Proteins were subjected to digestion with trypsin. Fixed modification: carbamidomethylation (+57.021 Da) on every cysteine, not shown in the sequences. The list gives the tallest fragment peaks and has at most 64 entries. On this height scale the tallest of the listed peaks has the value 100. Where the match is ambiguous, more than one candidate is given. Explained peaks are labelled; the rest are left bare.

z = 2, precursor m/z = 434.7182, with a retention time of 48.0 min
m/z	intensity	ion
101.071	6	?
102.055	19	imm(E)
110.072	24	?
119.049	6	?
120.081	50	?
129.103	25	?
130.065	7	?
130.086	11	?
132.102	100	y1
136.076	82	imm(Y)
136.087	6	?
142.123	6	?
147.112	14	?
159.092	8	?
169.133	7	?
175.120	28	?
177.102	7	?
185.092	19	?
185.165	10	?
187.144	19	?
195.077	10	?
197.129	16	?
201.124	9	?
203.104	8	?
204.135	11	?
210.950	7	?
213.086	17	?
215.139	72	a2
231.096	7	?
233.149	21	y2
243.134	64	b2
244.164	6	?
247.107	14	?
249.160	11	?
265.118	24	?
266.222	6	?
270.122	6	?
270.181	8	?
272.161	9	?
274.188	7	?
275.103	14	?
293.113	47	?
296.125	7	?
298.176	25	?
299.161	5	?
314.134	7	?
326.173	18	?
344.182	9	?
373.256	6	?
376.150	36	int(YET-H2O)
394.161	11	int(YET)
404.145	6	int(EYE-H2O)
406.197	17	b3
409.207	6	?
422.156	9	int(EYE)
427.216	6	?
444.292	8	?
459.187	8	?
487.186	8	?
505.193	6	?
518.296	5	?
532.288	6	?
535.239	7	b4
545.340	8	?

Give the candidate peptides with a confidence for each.
LEYETTL
Conf.: probable

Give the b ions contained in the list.
b2, b3 and b4.